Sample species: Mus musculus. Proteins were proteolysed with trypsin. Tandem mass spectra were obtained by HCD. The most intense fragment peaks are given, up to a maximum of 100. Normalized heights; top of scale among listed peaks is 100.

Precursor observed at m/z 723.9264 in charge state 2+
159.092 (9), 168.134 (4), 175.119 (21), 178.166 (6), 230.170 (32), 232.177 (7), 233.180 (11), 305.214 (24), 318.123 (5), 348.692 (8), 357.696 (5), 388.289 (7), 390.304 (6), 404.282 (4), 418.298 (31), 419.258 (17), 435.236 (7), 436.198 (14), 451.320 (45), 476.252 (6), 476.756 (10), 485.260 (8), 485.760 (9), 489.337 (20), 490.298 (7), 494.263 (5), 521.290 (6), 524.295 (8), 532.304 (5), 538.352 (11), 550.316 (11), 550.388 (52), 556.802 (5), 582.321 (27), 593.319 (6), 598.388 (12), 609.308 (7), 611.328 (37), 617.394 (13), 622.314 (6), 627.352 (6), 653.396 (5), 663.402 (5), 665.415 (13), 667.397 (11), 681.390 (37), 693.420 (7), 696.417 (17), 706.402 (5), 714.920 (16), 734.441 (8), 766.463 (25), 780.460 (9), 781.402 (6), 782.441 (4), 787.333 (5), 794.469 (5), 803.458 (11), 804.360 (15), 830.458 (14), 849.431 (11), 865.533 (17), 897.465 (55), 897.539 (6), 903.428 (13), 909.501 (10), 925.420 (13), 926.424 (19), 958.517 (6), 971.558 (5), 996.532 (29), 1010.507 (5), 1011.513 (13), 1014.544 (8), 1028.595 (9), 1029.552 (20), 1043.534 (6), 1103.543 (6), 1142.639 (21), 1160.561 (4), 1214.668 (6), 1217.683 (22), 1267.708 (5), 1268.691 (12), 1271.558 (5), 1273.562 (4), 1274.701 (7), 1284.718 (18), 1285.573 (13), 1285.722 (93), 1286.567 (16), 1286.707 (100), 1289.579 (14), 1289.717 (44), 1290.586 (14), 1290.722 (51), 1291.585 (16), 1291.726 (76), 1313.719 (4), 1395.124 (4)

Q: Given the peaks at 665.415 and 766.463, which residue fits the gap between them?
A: The separation is 101.048, consistent with threonine (T) at residue mass 101.048.

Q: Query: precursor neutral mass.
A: By the relation M = (m/z − 1.00728) × 2, M is 1445.838 Da.

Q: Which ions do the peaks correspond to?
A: 897.465 (b5) | 550.388 (y2) | 451.320 (y1) | 681.390 (b3) | 996.532 (b6) | 582.321 (b2) | 766.463 (y4) | 305.214 (tag ion) | 419.258 (b1) | 865.533 (y5) | 714.920 (prec-H2O(2+)) | 665.415 (y3) | 1028.595 (y6) | 653.396 (a3) | 782.441 (b4)

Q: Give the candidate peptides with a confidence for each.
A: (+304.21)-NYVTDVK(+304.21)
Confidence: very high

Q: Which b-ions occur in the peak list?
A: b1, b2, b3, b4, b5 and b6.

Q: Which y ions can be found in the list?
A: y1, y2, y3, y4, y5 and y6.